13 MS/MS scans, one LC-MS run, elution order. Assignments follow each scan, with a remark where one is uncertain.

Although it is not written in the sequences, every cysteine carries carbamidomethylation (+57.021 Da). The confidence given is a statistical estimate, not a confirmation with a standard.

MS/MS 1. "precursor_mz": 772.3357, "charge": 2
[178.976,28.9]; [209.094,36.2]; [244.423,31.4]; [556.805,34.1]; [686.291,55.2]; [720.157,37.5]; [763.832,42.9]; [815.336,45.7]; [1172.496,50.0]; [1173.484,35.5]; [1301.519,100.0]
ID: NKEEDLESCEYK
Estimated probability: 90%
Formula: C63H98N16O27S; Error: +3.9 ppm; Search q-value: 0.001
Peak assignments:
| m/z | ion |
|---|---|
| 1301.519 | y10 |
| 686.291 | y5 |
| 1172.496 | y9 |
| 815.336 | y6 |
| 763.832 | prec-NH3²⁺ |

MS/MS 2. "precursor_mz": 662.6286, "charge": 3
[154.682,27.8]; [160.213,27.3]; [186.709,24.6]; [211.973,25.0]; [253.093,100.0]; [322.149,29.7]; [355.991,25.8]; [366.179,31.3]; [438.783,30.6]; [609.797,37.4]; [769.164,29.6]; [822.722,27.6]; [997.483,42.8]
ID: DHIYNNTMNNDKDTYK
Estimated probability: 60%
Peak assignments:
| m/z | ion |
|---|---|
| 253.093 | b2 |
| 366.179 | b3 |
| 322.149 | b5²⁺ |

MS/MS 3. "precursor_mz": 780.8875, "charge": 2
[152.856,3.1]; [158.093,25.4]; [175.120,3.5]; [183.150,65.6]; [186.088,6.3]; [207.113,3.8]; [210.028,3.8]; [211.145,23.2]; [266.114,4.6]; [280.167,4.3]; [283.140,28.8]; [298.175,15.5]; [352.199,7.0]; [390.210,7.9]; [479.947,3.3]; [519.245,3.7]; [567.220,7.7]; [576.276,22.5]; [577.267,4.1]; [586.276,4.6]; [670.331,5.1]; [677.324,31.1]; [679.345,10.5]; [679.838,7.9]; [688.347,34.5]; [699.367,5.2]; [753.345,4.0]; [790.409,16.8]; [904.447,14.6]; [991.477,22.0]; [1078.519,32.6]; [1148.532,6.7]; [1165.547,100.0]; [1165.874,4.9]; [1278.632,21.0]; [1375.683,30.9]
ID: NAPISSSNLTGENTR
Estimated probability: 99%
Formula: C62H105N21O26; Error: +4.2 ppm; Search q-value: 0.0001
Peak assignments:
| m/z | ion |
|---|---|
| 1165.547 | y11 |
| 183.150 | int(PI-CO) |
| 688.347 | y13²⁺ |
| 1078.519 | y10 |
| 677.324 | y6 |
| 1375.683 | y13 |
| 283.140 | b3 |
| 158.093 | a2 |
| 211.145 | int(PI) |
| 576.276 | y5 |
| 991.477 | y9 |
| 1278.632 | y12 |
| 790.409 | y7 |
| 298.175 | int(PIS) |
| 904.447 | y8 |
| 679.345 | y13-H2O²⁺ |
| 390.210 | y3 |
| 679.838 | y13-NH3²⁺ |
| 1148.532 | y11-NH3 |
| 186.088 | b2 |
| 266.114 | b3-NH3 |
| 280.167 | int(PIS-H2O) |
| 753.345 | b8-H2O |
| 175.120 | y1 |

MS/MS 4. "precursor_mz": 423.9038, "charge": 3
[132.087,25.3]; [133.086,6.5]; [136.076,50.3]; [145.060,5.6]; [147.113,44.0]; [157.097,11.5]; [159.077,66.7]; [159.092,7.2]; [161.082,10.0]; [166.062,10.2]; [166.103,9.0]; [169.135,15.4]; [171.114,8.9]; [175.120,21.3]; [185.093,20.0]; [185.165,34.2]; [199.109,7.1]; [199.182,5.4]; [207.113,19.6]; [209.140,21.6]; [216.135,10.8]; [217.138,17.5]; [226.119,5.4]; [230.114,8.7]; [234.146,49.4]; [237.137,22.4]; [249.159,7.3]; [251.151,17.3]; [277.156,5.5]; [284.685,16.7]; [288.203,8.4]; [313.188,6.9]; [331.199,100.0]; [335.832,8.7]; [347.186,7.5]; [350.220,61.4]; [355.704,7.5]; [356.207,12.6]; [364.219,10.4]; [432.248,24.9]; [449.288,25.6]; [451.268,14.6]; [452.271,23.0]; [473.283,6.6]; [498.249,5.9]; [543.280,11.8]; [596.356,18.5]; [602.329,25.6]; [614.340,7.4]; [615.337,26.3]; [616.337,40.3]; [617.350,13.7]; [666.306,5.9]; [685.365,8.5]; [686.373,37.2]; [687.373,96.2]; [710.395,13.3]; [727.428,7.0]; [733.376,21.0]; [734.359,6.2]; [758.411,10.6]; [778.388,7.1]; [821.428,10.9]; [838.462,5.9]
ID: VIHVFNQTPSK
Estimated probability: 99%
Formula: C58H92N16O16; Error: +1.5 ppm; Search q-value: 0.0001
Peak assignments:
| m/z | ion |
|---|---|
| 331.199 | y3 |
| 350.220 | b3 |
| 234.146 | y2 |
| 147.113 | y1 |
| 185.165 | a2 |
| 449.288 | b4 |
| 432.248 | y4 |
| 596.356 | b5 |
| 710.395 | b6 |
| 543.280 | y5-NH3 |
| 157.097 | y3-H2O²⁺ |
| 216.135 | y2-H2O |
| 166.103 | y3²⁺ |
| 347.186 | b6-NH3²⁺ |
| 355.704 | b6²⁺ |
| 313.188 | y3-H2O |
| 838.462 | b7 |
| 498.249 | int(HVFN) |

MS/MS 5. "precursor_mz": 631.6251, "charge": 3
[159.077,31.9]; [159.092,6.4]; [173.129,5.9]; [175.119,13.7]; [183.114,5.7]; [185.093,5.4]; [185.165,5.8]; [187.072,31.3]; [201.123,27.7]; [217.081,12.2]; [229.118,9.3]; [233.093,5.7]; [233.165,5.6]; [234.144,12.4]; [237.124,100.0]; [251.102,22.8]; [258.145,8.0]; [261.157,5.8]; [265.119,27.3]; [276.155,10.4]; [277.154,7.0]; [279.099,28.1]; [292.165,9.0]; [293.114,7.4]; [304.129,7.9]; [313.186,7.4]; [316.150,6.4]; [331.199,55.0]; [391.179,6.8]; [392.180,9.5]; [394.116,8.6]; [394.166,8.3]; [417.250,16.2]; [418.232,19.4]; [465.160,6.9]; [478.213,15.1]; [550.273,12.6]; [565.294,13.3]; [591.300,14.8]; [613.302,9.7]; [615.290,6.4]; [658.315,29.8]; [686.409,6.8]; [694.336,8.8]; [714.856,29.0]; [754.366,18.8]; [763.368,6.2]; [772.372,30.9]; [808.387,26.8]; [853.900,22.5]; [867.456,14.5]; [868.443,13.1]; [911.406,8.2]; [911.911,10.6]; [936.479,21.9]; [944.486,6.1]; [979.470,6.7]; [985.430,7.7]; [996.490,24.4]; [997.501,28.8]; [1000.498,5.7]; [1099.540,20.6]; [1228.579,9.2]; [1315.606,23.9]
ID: ADYDLSEYKNEFSPSK
Estimated probability: 99%
Formula: C84H121N19O31; Error: +3.1 ppm; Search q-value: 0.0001
Peak assignments:
| m/z | ion |
|---|---|
| 331.199 | y3 |
| 159.077 | a2 |
| 187.072 | b2 |
| 772.372 | y13²⁺ |
| 658.315 | y11²⁺ |
| 714.856 | y12²⁺ |
| 279.099 | int(DY) |
| 201.123 | int(LS) |
| 808.387 | y7 |
| 1315.606 | y11 |
| 251.102 | int(DY-CO) |
| 853.900 | y14²⁺ |
| 936.479 | y8 |
| 1099.540 | y9 |
| 418.232 | y4 |
| 565.294 | y5 |
| 550.273 | y9²⁺ |
| 234.144 | y2 |
| 217.081 | int(SE) |
| 911.911 | y15²⁺+i |
| 392.180 | int(YDL) |
| 229.118 | int(DL) |
| 1228.579 | y10 |
| 292.165 | int(YK) |
| 694.336 | y6 |
| 911.406 | y15²⁺ |
| 293.114 | int(EY) |
| 313.186 | y3-H2O |
| 465.160 | b4 |
| 316.150 | int(DLS) |
| 763.368 | y13-H2O²⁺ |
| 173.129 | int(LS-CO) |
| 183.114 | int(LS-H2O) |
| 185.093 | int(SP) |
Probably mixed in: TYELYLSDEK/2 at m/z 630.81, with b2 265.119, y2 276.155, y3 391.179, y4 478.213, y5 591.300, y6 754.366, y8 996.490

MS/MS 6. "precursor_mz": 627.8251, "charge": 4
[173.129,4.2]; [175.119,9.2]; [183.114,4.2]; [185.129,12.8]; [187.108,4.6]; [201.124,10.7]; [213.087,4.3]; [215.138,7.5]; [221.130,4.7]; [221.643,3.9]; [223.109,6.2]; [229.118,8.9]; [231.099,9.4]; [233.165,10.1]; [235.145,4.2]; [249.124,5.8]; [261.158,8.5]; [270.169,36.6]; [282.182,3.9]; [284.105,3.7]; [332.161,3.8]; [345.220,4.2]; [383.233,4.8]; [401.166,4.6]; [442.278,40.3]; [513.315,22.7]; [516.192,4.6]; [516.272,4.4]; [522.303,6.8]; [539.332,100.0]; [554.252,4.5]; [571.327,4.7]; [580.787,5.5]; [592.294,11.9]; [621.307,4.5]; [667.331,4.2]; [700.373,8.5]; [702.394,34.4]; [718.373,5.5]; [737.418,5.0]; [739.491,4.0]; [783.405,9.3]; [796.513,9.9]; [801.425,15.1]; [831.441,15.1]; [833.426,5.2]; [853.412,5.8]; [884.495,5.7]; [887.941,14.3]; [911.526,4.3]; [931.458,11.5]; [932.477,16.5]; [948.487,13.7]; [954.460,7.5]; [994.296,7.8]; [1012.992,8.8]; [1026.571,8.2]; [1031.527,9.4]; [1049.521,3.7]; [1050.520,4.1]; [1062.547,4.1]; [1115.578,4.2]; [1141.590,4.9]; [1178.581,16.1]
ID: ALISVYSPNEEKDKTDADIMLR
Estimated probability: 90%
Formula: C108H178N28O38S; Error: +5.4 ppm; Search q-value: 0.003
Peak assignments:
| m/z | ion |
|---|---|
| 887.941 | y15²⁺ |
| 185.129 | b2 |
| 592.294 | y15³⁺ |
| 931.458 | b17²⁺ |
| 175.119 | y1 |
| 1012.992 | y17²⁺ |
| 700.373 | y6-H2O |
| 580.787 | y10-NH3²⁺ |
| 833.426 | y7 |
| 621.307 | b17³⁺ |
| 1062.547 | y9 |
Probably mixed in: KPM[Oxidation]VVETFTEYPPLGR/3 at m/z 627.33, with y4 442.278, y5 539.332, b5 571.327, y6 702.394, b7 801.425, y7 831.441, b8 948.487, b10 1178.581

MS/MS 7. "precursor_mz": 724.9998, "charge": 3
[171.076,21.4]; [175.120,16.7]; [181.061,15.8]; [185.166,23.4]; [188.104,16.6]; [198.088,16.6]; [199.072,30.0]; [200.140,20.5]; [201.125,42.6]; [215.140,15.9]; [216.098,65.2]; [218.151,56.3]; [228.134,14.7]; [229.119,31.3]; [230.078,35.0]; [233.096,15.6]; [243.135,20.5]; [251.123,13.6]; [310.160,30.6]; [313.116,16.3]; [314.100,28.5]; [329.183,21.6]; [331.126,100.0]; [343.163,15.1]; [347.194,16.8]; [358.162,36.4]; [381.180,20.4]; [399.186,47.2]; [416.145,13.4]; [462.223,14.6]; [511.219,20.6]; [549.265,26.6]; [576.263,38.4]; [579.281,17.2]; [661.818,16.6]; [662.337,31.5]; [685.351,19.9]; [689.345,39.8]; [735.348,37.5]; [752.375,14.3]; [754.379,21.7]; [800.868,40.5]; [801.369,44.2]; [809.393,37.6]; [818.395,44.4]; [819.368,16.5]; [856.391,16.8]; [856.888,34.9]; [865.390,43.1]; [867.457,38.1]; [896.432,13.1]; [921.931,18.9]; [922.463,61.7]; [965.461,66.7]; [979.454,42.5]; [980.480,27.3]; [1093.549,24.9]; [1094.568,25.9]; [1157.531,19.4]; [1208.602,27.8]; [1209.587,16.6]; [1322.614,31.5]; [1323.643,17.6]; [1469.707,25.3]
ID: TNDLEMFNDKFELNDEAK
Estimated probability: 99%
Formula: C93H141N23O35S; Error: +4.3 ppm; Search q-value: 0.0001
Peak assignments:
| m/z | ion |
|---|---|
| 331.126 | b3 |
| 965.461 | y8 |
| 216.098 | b2 |
| 218.151 | y2 |
| 818.395 | y7 |
| 801.369 | y7-NH3 |
| 865.390 | y14²⁺ |
| 201.125 | y2-NH3 |
| 979.454 | y16²⁺ |
| 800.868 | y13²⁺ |
| 689.345 | y6 |
| 576.263 | y5 |
| 735.348 | y12²⁺ |
| 358.162 | int(DLE) |
| 230.078 | int(ND) |
| 856.888 | y14-NH3²⁺ |
| 1322.614 | y11 |
| 229.119 | int(DL) |
| 199.072 | b2-NH3 |
| 314.100 | b3-NH3 |
| 1208.602 | y10 |
| 1469.707 | y12 |
| 1093.549 | y9 |
| 329.183 | y3-H2O |
| 200.140 | y2-H2O |
| 243.135 | int(LE) |
| 921.931 | y15²⁺ |
| 347.194 | y3 |
| 856.391 | b14²⁺ |
| 198.088 | b2-H2O |
| 188.104 | a2 |
| 661.818 | y11²⁺ |
| 313.116 | b3-H2O |
| 215.140 | int(LE-CO) |
| 343.163 | int(NDL) |
| 228.134 | int(LN) |
| 462.223 | y4 |

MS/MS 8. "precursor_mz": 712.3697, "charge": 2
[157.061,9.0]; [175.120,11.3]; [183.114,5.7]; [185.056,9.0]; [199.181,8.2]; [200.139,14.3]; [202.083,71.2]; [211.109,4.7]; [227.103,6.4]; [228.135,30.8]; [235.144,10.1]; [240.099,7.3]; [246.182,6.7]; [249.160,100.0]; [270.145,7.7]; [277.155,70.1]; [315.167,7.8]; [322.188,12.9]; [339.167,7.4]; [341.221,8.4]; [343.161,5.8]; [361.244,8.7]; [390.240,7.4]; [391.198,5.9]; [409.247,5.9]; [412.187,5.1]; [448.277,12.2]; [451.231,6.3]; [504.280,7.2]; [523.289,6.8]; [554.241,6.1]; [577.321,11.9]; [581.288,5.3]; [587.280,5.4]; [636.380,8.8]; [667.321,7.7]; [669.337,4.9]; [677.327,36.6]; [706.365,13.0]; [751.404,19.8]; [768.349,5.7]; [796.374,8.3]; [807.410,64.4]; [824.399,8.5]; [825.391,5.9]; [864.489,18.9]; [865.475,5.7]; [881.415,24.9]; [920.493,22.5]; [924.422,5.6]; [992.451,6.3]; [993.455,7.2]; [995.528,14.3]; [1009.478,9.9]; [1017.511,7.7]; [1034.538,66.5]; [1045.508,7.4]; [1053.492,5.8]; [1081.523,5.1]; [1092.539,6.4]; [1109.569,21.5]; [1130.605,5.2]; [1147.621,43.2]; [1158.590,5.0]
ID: SNINMIDLNYVK
Estimated probability: 99%
Formula: C62H102N16O20S; Error: +5.0 ppm; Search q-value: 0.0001
Peak assignments:
| m/z | ion |
|---|---|
| 202.083 | b2 |
| 1109.569 | y9 |
| 751.404 | y6 |
| 864.489 | y7 |
| 995.528 | y8 |
| 185.056 | b2-NH3 |
| 636.380 | y5 |
| 315.167 | b3 |
| 523.289 | y4 |
| 246.182 | y2 |
| 1092.539 | y9-NH3 |
| 409.247 | y3 |
| 391.198 | int(LNY) |
| 343.161 | int(DLN) |
| 412.187 | b4-NH3 |
Probably mixed in: GVMEHLEQQAQGFPEEFR/3 at m/z 711.34, with y1 175.120, y2 322.188, y3 451.231, b5 554.241, b6 667.321, y5 677.327, b7 796.374, y6 824.399, y7 881.415, b8 924.422, y8 1009.478

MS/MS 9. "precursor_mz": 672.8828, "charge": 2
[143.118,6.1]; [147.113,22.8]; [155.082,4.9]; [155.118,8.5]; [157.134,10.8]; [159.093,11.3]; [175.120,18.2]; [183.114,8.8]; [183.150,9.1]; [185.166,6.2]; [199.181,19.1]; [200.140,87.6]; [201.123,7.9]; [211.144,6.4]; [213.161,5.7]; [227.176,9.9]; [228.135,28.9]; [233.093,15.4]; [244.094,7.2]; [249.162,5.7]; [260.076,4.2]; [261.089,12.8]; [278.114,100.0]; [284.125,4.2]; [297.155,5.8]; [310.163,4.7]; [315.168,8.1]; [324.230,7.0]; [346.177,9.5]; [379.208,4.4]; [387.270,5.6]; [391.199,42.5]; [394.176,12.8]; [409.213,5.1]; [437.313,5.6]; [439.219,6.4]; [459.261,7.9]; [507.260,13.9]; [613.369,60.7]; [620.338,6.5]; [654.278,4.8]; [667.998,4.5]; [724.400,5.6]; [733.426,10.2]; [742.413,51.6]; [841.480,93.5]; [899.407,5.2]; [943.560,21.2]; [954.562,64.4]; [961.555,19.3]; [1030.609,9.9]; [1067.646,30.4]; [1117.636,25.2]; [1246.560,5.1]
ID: YNLLVEPEIVR
Estimated probability: 99%
Formula: C62H101N15O18; Error: +4.6 ppm; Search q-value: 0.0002
Peak assignments:
| m/z | ion |
|---|---|
| 278.114 | b2 |
| 841.480 | y7 |
| 200.140 | int(NL-CO) |
| 954.562 | y8 |
| 613.369 | y5 |
| 742.413 | y6 |
| 391.199 | b3 |
| 1067.646 | y9 |
| 228.135 | int(NL) |
| 199.181 | int(LL-CO) |
| 175.120 | y1 |
| 261.089 | b2-NH3 |
| 227.176 | int(LL) |
| 185.166 | int(LV-CO) |
| 213.161 | int(LV) |
| 387.270 | y3 |
| 724.400 | y6-H2O |

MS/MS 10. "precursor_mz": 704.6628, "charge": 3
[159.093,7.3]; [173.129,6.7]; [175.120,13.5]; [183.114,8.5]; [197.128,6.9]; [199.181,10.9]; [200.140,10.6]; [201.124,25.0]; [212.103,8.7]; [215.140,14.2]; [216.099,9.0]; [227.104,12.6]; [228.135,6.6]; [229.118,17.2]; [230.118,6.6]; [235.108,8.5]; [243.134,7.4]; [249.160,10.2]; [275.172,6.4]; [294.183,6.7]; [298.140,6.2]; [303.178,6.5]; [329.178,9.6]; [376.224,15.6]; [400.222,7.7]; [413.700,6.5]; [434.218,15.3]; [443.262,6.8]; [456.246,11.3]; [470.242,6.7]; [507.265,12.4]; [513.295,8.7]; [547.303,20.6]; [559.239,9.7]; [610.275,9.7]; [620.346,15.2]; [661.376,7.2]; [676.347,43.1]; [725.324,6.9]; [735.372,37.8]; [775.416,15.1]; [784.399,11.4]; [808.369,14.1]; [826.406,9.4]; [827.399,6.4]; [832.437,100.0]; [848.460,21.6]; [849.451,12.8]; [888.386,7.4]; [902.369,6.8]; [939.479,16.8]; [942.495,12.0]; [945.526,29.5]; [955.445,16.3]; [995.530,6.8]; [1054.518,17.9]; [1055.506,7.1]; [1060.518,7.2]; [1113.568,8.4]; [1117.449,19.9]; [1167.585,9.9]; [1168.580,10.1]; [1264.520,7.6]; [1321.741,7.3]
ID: TNSGHIDYNDFLDIMTQK
Estimated probability: 99%
Formula: C91H138N24O32S; Error: +1.7 ppm; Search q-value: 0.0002
Peak assignments:
| m/z | ion |
|---|---|
| 735.372 | y6 |
| 848.460 | y7 |
| 1117.449 | b10 |
| 376.224 | y3 |
| 620.346 | y5 |
| 507.265 | y4 |
| 559.239 | b10²⁺ |
| 216.099 | b2 |
| 1264.520 | b11 |
| 888.386 | b8 |
| 725.324 | b7 |
| 995.530 | y8 |
| 275.172 | y2 |
Probably mixed in: IDPEAEKEAALLGVEIMQR/3 at m/z 704.71, with y1 175.120, b2 229.118, y2 303.178, y3 434.218, y4 547.303, y5 676.347, y6 775.416, y7 832.437, y8 945.526

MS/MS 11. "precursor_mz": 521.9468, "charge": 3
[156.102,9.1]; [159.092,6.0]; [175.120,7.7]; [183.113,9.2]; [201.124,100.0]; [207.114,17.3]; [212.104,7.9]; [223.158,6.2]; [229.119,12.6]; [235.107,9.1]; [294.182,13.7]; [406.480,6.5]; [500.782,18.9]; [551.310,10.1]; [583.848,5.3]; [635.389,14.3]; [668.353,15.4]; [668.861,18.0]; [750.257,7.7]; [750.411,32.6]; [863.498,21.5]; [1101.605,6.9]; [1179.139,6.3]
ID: DISFTHIDLSLFR
Estimated probability: 99%
Formula: C72H110N18O21; Error: +5.9 ppm; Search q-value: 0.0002
Peak assignments:
| m/z | ion |
|---|---|
| 201.124 | a2 |
| 750.411 | y6 |
| 863.498 | y7 |
| 500.782 | y8²⁺ |
| 668.861 | y11²⁺+i |
| 207.114 | int(SF-CO) |
| 668.353 | y11²⁺ |
| 635.389 | y5 |
| 229.119 | b2 |
| 551.310 | y9²⁺ |
| 235.107 | int(SF) |
| 175.120 | y1 |
| 1101.605 | y9 |

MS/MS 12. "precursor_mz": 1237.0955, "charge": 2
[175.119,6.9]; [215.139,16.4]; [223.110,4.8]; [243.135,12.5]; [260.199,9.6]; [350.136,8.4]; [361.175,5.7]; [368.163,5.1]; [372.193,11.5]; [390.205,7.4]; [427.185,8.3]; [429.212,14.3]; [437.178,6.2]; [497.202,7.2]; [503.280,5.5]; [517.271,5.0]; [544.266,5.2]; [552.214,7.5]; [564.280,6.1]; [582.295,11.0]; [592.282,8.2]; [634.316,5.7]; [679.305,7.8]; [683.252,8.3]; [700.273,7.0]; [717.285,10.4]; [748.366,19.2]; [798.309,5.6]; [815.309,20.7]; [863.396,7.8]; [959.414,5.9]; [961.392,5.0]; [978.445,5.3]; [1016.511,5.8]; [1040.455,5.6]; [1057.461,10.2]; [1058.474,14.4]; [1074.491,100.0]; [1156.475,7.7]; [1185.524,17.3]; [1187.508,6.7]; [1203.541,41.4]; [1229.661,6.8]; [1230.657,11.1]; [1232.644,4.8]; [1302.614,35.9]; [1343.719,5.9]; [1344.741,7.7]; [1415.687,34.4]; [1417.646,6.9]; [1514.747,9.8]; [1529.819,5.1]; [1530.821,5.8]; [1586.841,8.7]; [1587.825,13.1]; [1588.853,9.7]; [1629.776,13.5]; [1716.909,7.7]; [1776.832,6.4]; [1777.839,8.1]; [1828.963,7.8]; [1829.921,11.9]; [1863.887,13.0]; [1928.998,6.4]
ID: EIFGYSFDVLVEPNDNMQDIK
Estimated probability: 90%
Formula: C111H165N25O37S; Error: +9.9 ppm; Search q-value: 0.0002
Peak assignments:
| m/z | ion |
|---|---|
| 1074.491 | y9 |
| 1203.541 | y10 |
| 1302.614 | y11 |
| 1415.687 | y12 |
| 748.366 | y6 |
| 1185.524 | y10-H2O |
| 215.139 | a2 |
| 1058.474 | b9 |
| 429.212 | b4-H2O |
| 1629.776 | y14 |
| 1863.887 | y16 |
| 243.135 | b2 |
| 372.193 | b3-H2O |
| 1057.461 | y9-NH3 |
| 1514.747 | y13 |
| 260.199 | y2 |
| 350.136 | int(SFD) |
| 592.282 | b5-H2O |
| 1777.839 | y15+i |
| 863.396 | y7 |
| 679.305 | b6-H2O |
| 390.205 | b3 |
| 700.273 | int(PNDNMQ) |
| 1776.832 | y15 |
| 959.414 | b8 |
| 634.316 | y5 |
| 1040.455 | b9-H2O |
| 503.280 | y4 |
| 368.163 | int(FGY) |

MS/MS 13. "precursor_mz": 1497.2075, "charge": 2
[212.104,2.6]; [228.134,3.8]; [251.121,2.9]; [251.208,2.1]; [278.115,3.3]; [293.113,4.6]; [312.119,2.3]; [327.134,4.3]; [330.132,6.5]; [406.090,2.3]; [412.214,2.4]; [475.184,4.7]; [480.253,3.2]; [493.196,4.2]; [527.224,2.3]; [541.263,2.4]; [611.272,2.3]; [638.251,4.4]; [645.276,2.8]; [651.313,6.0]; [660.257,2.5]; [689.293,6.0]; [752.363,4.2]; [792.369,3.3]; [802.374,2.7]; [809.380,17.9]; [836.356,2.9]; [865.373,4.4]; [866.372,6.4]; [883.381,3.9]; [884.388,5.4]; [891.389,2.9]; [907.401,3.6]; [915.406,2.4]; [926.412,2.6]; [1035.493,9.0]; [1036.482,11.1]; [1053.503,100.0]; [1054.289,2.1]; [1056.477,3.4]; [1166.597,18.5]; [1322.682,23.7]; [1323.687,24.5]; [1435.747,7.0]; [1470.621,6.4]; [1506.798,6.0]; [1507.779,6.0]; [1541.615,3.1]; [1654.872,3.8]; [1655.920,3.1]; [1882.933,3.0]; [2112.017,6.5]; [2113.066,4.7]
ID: EAEYYNINDNNFAIGVIPFGTGNDFAK
Estimated probability: 90%
Formula: C136H193N33O44; Error: +4.2 ppm; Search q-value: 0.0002
Peak assignments:
| m/z | ion |
|---|---|
| 1053.503 | y10 |
| 1323.687 | y13+i |
| 1322.682 | y13 |
| 1166.597 | y11 |
| 809.380 | y8 |
| 1036.482 | y10-NH3 |
| 1035.493 | y10-H2O |
| 1435.747 | y14 |
| 330.132 | b3 |
| 866.372 | b7-NH3 |
| 651.313 | y6 |
| 1506.798 | y15 |
| 475.184 | b4-H2O |
| 293.113 | int(EY) |
| 865.373 | b7-H2O |
| 638.251 | b5-H2O |
| 327.134 | int(YY) |
| 752.363 | y7 |
| 493.196 | b4 |
| 883.381 | b7 |
| 228.134 | int(NI) |
| 278.115 | int(YN) |
| 792.369 | y8-NH3 |
| 480.253 | y4 |
| 1541.615 | b13-NH3 |
| 312.119 | b3-H2O |

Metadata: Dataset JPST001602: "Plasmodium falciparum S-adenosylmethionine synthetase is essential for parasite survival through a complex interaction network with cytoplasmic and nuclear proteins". Sample details: organism: Plasmodium falciparum; strain: NF54; extract: streptavidin pull-down of biotinylated proteins; method: nanoLC-MS/MS Orbitrap Exploris 480 DDA positive mode. Digestion of the proteins employed trypsin. These are HCD spectra.